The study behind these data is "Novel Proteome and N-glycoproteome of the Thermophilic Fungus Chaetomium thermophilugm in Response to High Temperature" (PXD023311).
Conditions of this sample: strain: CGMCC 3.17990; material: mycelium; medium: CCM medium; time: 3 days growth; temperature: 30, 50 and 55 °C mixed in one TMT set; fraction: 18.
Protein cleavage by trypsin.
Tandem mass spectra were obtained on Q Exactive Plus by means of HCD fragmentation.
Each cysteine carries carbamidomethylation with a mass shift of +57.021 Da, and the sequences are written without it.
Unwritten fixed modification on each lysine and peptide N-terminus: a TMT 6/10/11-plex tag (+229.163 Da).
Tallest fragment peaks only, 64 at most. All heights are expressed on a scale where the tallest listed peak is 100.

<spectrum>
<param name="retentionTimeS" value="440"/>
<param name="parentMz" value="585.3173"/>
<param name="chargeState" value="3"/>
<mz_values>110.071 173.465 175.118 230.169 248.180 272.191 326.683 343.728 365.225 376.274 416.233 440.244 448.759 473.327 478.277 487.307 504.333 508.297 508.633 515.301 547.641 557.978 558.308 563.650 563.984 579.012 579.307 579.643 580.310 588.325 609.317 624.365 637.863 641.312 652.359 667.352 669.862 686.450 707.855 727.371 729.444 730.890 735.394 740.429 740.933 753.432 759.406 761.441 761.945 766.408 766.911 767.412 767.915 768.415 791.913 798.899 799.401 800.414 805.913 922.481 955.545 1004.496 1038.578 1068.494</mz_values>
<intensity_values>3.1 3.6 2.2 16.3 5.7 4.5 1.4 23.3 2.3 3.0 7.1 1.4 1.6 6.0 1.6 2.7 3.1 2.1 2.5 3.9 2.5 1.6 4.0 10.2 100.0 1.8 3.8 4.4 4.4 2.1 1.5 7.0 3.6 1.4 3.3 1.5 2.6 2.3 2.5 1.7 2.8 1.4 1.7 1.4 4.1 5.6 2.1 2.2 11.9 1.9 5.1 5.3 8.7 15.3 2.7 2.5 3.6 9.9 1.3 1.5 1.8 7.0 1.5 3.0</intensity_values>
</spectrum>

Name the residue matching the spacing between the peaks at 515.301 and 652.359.
Taking the difference yields 137.058, in agreement with histidine (H), residue mass 137.059.

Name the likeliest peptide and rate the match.
  ADVHM[Oxidation]GPDGRPK: 99%

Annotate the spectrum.
precursor-CH4SO^3 at 563.984 | y4^2 at 343.728 | tag ion at 230.169 | b2 at 416.233 | b8-CH4SO at 1004.496 | a4 at 624.365 | y2 at 473.327 | precursor-NH3^3 at 579.643 | b3 at 515.301 | precursor-H2O^3 at 579.307 | b5 at 799.401 | y10-CH4SO^2 at 637.863 | b4 at 652.359 | Imm-H at 110.071 | b8 at 1068.494 | y1 at 376.274 | a3 at 487.307 | y10^2 at 669.862 | y4 at 686.450 | y7 at 955.545 | b5-CH4SO at 735.394 | y11^2 at 727.371 | y7^2 at 478.277 | b4^2 at 326.683 | b10^2 at 641.312